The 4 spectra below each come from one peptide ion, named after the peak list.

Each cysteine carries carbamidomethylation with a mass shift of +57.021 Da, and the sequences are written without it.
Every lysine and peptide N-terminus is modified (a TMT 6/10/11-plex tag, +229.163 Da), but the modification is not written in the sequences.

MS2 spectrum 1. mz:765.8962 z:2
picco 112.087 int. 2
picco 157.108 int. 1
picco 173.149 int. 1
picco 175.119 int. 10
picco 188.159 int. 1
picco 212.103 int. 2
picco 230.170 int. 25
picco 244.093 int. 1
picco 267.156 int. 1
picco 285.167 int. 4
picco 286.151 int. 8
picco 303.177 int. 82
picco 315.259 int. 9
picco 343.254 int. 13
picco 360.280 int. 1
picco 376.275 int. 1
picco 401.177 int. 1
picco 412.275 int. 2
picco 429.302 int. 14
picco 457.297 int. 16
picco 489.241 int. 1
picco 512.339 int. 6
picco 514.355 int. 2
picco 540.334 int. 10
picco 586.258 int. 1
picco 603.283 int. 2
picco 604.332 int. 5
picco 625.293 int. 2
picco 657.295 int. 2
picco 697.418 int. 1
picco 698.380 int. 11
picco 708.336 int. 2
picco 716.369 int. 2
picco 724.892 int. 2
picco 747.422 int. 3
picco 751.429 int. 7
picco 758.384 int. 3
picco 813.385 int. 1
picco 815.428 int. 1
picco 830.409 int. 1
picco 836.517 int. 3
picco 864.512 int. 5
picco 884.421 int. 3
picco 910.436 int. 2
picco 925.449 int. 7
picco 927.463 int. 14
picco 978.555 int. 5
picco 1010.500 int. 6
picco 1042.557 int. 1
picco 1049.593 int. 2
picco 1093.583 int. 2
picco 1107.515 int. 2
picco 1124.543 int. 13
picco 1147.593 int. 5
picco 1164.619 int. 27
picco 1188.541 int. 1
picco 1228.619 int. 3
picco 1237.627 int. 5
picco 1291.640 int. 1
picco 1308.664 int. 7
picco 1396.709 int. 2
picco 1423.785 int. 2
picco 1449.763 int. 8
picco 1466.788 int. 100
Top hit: LNM[Oxidation]PNLNADQR [very high]
Formula: C60[13C]4H108N19[15N]O21S
Theoretical neutral mass: 1529.7823 Da
Bond coverage: 9 of 10
Observed mass: 1529.778 Da
Assignments:
picco 112.087 int. 2 = immonium R-NH3
picco 157.108 int. 1 = y1-H2O
picco 173.149 int. 1 = ?
picco 175.119 int. 10 = y1
picco 188.159 int. 1 = ?
picco 212.103 int. 2 = ?
picco 230.170 int. 25 = tag ion
picco 244.093 int. 1 = ?
picco 267.156 int. 1 = ?
picco 285.167 int. 4 = y2-H2O
picco 286.151 int. 8 = y2-NH3
picco 303.177 int. 82 = y2
picco 315.259 int. 9 = a1
picco 343.254 int. 13 = b1
picco 360.280 int. 1 = ?
picco 376.275 int. 1 = ?
picco 401.177 int. 1 = y3-NH3
picco 412.275 int. 2 = ?
picco 429.302 int. 14 = a2
picco 457.297 int. 16 = b2
picco 489.241 int. 1 = y4
picco 512.339 int. 6 = ?
picco 514.355 int. 2 = ?
picco 540.334 int. 10 = b3-CH4SO
picco 586.258 int. 1 = y5-NH3
picco 603.283 int. 2 = y5
picco 604.332 int. 5 = b3
picco 625.293 int. 2 = internal PNLNAD
picco 657.295 int. 2 = ?
picco 697.418 int. 1 = ?
picco 698.380 int. 11 = ?
picco 708.336 int. 2 = ?
picco 716.369 int. 2 = y6
picco 724.892 int. 2 = ?
picco 747.422 int. 3 = ?
picco 751.429 int. 7 = b5-CH4SO
picco 758.384 int. 3 = ?
picco 813.385 int. 1 = y7-NH3
picco 815.428 int. 1 = b5
picco 830.409 int. 1 = y7
picco 836.517 int. 3 = ?
picco 864.512 int. 5 = b6-CH4SO
picco 884.421 int. 3 = ?
picco 910.436 int. 2 = y8-NH3
picco 925.449 int. 7 = ?
picco 927.463 int. 14 = y8
picco 978.555 int. 5 = b7-CH4SO
picco 1010.500 int. 6 = y9-CH4SO
picco 1042.557 int. 1 = b7
picco 1049.593 int. 2 = b8-CH4SO
picco 1093.583 int. 2 = ?
picco 1107.515 int. 2 = ?
picco 1124.543 int. 13 = y10-CH4SO
picco 1147.593 int. 5 = ?
picco 1164.619 int. 27 = b9-CH4SO
picco 1188.541 int. 1 = y10
picco 1228.619 int. 3 = b9
picco 1237.627 int. 5 = ?
picco 1291.640 int. 1 = ?
picco 1308.664 int. 7 = ?
picco 1396.709 int. 2 = ?
picco 1423.785 int. 2 = ?
picco 1449.763 int. 8 = ?
picco 1466.788 int. 100 = ?

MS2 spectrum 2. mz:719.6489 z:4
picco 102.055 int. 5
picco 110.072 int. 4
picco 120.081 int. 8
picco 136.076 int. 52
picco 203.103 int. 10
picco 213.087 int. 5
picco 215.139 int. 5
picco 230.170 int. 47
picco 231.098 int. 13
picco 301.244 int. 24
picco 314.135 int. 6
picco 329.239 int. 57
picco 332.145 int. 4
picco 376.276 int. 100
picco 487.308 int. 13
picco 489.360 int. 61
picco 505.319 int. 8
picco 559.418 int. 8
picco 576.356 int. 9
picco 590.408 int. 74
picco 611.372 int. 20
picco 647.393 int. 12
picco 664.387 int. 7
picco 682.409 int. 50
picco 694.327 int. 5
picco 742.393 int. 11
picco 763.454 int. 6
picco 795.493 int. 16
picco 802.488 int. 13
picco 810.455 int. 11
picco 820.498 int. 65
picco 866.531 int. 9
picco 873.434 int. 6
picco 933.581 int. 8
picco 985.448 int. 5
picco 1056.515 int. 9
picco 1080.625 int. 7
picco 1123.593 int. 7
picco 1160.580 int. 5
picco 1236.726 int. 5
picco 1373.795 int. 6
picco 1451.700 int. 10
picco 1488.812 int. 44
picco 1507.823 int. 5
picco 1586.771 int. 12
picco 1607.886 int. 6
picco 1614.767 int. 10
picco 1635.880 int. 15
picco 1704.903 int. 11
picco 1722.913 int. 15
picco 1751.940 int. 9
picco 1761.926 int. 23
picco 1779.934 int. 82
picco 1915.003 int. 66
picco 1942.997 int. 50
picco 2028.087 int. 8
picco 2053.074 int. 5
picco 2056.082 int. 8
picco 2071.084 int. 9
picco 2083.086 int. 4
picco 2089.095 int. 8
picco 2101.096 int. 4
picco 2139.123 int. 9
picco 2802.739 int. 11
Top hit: VPAGGALAVDRHDFSGYITETLK [very high]
Formula: C124[13C]8H209N31[15N]2O38
Theoretical neutral mass: 2874.5645 Da
Bond coverage: 17 of 22
Observed mass: 2874.566 Da
Assignments:
picco 102.055 int. 5 = immonium E
picco 110.072 int. 4 = immonium H
picco 120.081 int. 8 = immonium F
picco 136.076 int. 52 = immonium Y
picco 203.103 int. 10 = internal TE-CO
picco 213.087 int. 5 = internal TE-H2O
picco 215.139 int. 5 = internal IT
picco 230.170 int. 47 = tag ion
picco 231.098 int. 13 = internal TE
picco 301.244 int. 24 = a1
picco 314.135 int. 6 = internal TET-H2O
picco 329.239 int. 57 = b1
picco 332.145 int. 4 = internal TET
picco 376.276 int. 100 = y1
picco 487.308 int. 13 = ?
picco 489.360 int. 61 = y2
picco 505.319 int. 8 = ?
picco 559.418 int. 8 = ?
picco 576.356 int. 9 = ?
picco 590.408 int. 74 = y3
picco 611.372 int. 20 = b5
picco 647.393 int. 12 = ?
picco 664.387 int. 7 = ?
picco 682.409 int. 50 = b6
picco 694.327 int. 5 = ?
picco 742.393 int. 11 = ?
picco 763.454 int. 6 = ?
picco 795.493 int. 16 = b7
picco 802.488 int. 13 = y5-H2O
picco 810.455 int. 11 = ?
picco 820.498 int. 65 = y5
picco 866.531 int. 9 = b8
picco 873.434 int. 6 = ?
picco 933.581 int. 8 = y6
picco 985.448 int. 5 = ?
picco 1056.515 int. 9 = ?
picco 1080.625 int. 7 = b10
picco 1123.593 int. 7 = ?
picco 1160.580 int. 5 = ?
picco 1236.726 int. 5 = b11
picco 1373.795 int. 6 = b12
picco 1451.700 int. 10 = ?
picco 1488.812 int. 44 = b13
picco 1507.823 int. 5 = ?
picco 1586.771 int. 12 = ?
picco 1607.886 int. 6 = a14
picco 1614.767 int. 10 = ?
picco 1635.880 int. 15 = b14
picco 1704.903 int. 11 = b15-H2O
picco 1722.913 int. 15 = b15
picco 1751.940 int. 9 = a16
picco 1761.926 int. 23 = b16-H2O
picco 1779.934 int. 82 = b16
picco 1915.003 int. 66 = a17
picco 1942.997 int. 50 = b17
picco 2028.087 int. 8 = a18
picco 2053.074 int. 5 = ?
picco 2056.082 int. 8 = b18
picco 2071.084 int. 9 = ?
picco 2083.086 int. 4 = ?
picco 2089.095 int. 8 = ?
picco 2101.096 int. 4 = ?
picco 2139.123 int. 9 = b19-H2O
picco 2802.739 int. 11 = ?

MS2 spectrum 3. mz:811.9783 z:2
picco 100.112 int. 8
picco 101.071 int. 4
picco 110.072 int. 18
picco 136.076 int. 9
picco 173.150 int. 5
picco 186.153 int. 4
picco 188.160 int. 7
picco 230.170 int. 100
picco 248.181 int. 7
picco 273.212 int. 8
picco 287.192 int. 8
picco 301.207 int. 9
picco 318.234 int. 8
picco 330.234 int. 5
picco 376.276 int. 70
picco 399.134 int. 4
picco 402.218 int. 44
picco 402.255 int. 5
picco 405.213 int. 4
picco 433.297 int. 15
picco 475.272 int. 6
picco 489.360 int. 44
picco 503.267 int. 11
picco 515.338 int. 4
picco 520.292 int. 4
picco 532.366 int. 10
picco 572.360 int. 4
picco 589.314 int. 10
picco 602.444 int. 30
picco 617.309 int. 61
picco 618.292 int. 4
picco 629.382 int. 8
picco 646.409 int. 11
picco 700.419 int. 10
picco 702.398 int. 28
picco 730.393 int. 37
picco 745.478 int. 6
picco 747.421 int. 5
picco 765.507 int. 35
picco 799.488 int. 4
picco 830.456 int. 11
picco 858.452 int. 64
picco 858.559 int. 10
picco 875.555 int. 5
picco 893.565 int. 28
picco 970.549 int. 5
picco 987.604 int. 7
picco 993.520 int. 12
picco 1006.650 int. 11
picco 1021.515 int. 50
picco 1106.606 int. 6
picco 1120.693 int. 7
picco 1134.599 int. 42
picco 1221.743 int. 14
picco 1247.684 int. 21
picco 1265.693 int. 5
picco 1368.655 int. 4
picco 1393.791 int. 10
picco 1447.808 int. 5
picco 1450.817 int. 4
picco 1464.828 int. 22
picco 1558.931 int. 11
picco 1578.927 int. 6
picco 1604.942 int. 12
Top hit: GDTNIQYLLK [very high]
Formula: C68[13C]8H125N15[15N]2O21
Theoretical neutral mass: 1621.9445 Da
Bond coverage: 9 of 9
Observed mass: 1621.942 Da
Assignments:
picco 100.112 int. 8 = ?
picco 101.071 int. 4 = immonium Q
picco 110.072 int. 18 = ?
picco 136.076 int. 9 = immonium Y
picco 173.150 int. 5 = ?
picco 186.153 int. 4 = ?
picco 188.160 int. 7 = ?
picco 230.170 int. 100 = tag ion
picco 248.181 int. 7 = ?
picco 273.212 int. 8 = ?
picco 287.192 int. 8 = b1
picco 301.207 int. 9 = ?
picco 318.234 int. 8 = ?
picco 330.234 int. 5 = ?
picco 376.276 int. 70 = y1
picco 399.134 int. 4 = ?
picco 402.218 int. 44 = b2
picco 402.255 int. 5 = ?
picco 405.213 int. 4 = internal IQY
picco 433.297 int. 15 = ?
picco 475.272 int. 6 = a3
picco 489.360 int. 44 = y2
picco 503.267 int. 11 = b3
picco 515.338 int. 4 = ?
picco 520.292 int. 4 = ?
picco 532.366 int. 10 = ?
picco 572.360 int. 4 = ?
picco 589.314 int. 10 = a4
picco 602.444 int. 30 = y3
picco 617.309 int. 61 = b4
picco 618.292 int. 4 = ?
picco 629.382 int. 8 = ?
picco 646.409 int. 11 = ?
picco 700.419 int. 10 = ?
picco 702.398 int. 28 = a5
picco 730.393 int. 37 = b5
picco 745.478 int. 6 = ?
picco 747.421 int. 5 = ?
picco 765.507 int. 35 = y4
picco 799.488 int. 4 = ?
picco 830.456 int. 11 = a6
picco 858.452 int. 64 = b6
picco 858.559 int. 10 = ?
picco 875.555 int. 5 = ?
picco 893.565 int. 28 = y5
picco 970.549 int. 5 = ?
picco 987.604 int. 7 = ?
picco 993.520 int. 12 = a7
picco 1006.650 int. 11 = y6
picco 1021.515 int. 50 = b7
picco 1106.606 int. 6 = a8
picco 1120.693 int. 7 = y7
picco 1134.599 int. 42 = b8
picco 1221.743 int. 14 = y8
picco 1247.684 int. 21 = b9
picco 1265.693 int. 5 = ?
picco 1368.655 int. 4 = ?
picco 1393.791 int. 10 = ?
picco 1447.808 int. 5 = ?
picco 1450.817 int. 4 = ?
picco 1464.828 int. 22 = ?
picco 1558.931 int. 11 = ?
picco 1578.927 int. 6 = ?
picco 1604.942 int. 12 = ?

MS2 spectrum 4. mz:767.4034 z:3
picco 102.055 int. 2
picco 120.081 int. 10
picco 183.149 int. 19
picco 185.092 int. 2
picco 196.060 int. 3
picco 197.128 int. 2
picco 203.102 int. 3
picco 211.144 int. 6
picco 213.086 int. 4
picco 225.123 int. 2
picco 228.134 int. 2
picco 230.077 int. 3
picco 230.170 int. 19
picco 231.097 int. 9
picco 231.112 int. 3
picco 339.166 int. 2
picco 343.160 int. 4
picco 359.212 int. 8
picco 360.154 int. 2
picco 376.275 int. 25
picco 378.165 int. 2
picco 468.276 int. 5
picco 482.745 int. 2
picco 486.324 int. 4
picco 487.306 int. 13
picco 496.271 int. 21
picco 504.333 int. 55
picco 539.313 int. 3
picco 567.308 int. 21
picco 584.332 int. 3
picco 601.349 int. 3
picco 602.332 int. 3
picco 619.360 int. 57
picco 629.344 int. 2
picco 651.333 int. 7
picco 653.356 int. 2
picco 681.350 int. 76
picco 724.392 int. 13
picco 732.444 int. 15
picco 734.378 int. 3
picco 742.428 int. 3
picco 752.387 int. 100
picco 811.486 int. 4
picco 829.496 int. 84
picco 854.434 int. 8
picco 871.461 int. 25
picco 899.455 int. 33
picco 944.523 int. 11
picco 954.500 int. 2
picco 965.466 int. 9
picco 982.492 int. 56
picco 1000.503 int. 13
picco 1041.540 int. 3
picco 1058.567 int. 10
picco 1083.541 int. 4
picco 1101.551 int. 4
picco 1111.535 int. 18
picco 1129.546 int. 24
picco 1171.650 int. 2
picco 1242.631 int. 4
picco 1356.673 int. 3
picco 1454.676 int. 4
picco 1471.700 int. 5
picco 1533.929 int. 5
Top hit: EHANAFTELNDPIDQK [very high]
Formula: C95[13C]8H160N24[15N]2O33
Theoretical neutral mass: 2299.1850 Da
Bond coverage: 15 of 15
Observed mass: 2299.188 Da
Assignments:
picco 102.055 int. 2 = immonium E
picco 120.081 int. 10 = immonium F
picco 183.149 int. 19 = internal PI-CO
picco 185.092 int. 2 = internal DP-CO
picco 196.060 int. 3 = ?
picco 197.128 int. 2 = ?
picco 203.102 int. 3 = internal TE-CO
picco 211.144 int. 6 = internal PI
picco 213.086 int. 4 = internal DP
picco 225.123 int. 2 = ?
picco 228.134 int. 2 = internal LN
picco 230.077 int. 3 = internal ND
picco 230.170 int. 19 = tag ion
picco 231.097 int. 9 = internal TE
picco 231.112 int. 3 = ?
picco 339.166 int. 2 = ?
picco 343.160 int. 4 = internal LND
picco 359.212 int. 8 = b1
picco 360.154 int. 2 = internal FTE-H2O
picco 376.275 int. 25 = y1
picco 378.165 int. 2 = internal FTE
picco 468.276 int. 5 = a2
picco 482.745 int. 2 = ?
picco 486.324 int. 4 = y2-H2O
picco 487.306 int. 13 = y2-NH3
picco 496.271 int. 21 = b2
picco 504.333 int. 55 = y2
picco 539.313 int. 3 = a3
picco 567.308 int. 21 = b3
picco 584.332 int. 3 = ?
picco 601.349 int. 3 = y3-H2O
picco 602.332 int. 3 = y3-NH3
picco 619.360 int. 57 = y3
picco 629.344 int. 2 = ?
picco 651.333 int. 7 = ?
picco 653.356 int. 2 = a4
picco 681.350 int. 76 = b4
picco 724.392 int. 13 = a5
picco 732.444 int. 15 = y4
picco 734.378 int. 3 = b5-H2O
picco 742.428 int. 3 = ?
picco 752.387 int. 100 = b5
picco 811.486 int. 4 = y5-H2O
picco 829.496 int. 84 = y5
picco 854.434 int. 8 = ?
picco 871.461 int. 25 = a6
picco 899.455 int. 33 = b6
picco 944.523 int. 11 = y6
picco 954.500 int. 2 = ?
picco 965.466 int. 9 = ?
picco 982.492 int. 56 = b7-H2O
picco 1000.503 int. 13 = b7
picco 1041.540 int. 3 = y7-NH3
picco 1058.567 int. 10 = y7
picco 1083.541 int. 4 = ?
picco 1101.551 int. 4 = a8
picco 1111.535 int. 18 = b8-H2O
picco 1129.546 int. 24 = b8
picco 1171.650 int. 2 = y8
picco 1242.631 int. 4 = b9
picco 1356.673 int. 3 = b10
picco 1454.676 int. 4 = b11-NH3
picco 1471.700 int. 5 = b11
picco 1533.929 int. 5 = ?

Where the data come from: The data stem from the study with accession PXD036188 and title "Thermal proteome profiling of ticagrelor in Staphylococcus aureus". The origin of the sample is Staphylococcus aureus. Enzyme used for proteolysis: trypsin. The peptides were measured on Q Exactive.